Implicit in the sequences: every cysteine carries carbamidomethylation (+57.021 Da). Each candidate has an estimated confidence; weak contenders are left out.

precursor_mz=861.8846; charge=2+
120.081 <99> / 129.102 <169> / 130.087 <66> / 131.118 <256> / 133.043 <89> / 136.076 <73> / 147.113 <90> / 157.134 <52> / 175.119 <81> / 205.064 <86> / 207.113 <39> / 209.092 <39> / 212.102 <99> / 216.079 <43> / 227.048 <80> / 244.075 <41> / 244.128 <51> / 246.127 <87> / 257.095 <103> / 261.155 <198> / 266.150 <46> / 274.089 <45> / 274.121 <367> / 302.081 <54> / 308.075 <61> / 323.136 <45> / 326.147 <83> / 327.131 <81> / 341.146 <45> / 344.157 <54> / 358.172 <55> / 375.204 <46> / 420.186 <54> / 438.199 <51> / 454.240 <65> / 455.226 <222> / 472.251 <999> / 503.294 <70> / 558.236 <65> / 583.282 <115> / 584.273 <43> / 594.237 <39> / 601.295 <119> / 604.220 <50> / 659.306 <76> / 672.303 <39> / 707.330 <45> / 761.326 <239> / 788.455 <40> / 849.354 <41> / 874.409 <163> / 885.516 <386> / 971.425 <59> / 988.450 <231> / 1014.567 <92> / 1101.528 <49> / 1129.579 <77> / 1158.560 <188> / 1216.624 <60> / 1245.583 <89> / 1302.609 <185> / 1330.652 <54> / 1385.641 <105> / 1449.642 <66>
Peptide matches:
* LCM[Oxidation]GSGLNLCEPNNK [firm]
Mods: oxidation on M3 | Precursor mass error: +0.7 ppm | Matched intensity: 68% | Bonds covered: 13 of 14 | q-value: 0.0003 | From protein: Serotransferrin (TF, P02787) | Position in protein: 516-530 | Taxon: Homo sapiens | Measured neutral mass: 1721.755 Da
Fragment ions: 472.251 [y_4], 274.121 [b_2], 761.326 [y_6], 988.450 [y_8], 455.226 [y_4-NH3], 261.155 [y_2], 1158.560 [y_10], 1302.609 [y_12], 129.102 [y_1-H2O], 874.409 [y_7], 601.295 [y_5], 583.282 [y_5-H2O], 1385.641 [y_13-CH4SO], 212.102 [int(PN)], 147.113 [y_1], 1245.583 [y_11], 133.043 [immonium C(cam)], 246.127 [a_2], 205.064 [int(M[Oxidation]G)], 326.147 [int(PNN)], 1449.642 [y_13], 130.087 [y_1-NH3], 454.240 [y_4-H2O], 558.236 [b_6-CH4SO], 308.075 [int(CM[Oxidation])], 971.425 [y_8-NH3], 358.172 [y_3-NH3], 244.128 [y_2-NH3], 604.220 [b_6-H2O], 1101.528 [y_9], 375.204 [y_3], 323.136 [int(EPN-H2O)], 341.146 [int(EPN)], 584.273 [y_5-NH3], 849.354 [b_8]

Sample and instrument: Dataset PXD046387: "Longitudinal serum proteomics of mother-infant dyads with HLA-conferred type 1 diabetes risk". Origin (species): Homo sapiens. Sample conditions: material: cord blood serum; clinical group: HLA-conferred type 1 diabetes risk; time: birth. The sample was digested using trypsin. Fragment spectra were generated by HCD and measured on Q Exactive HF.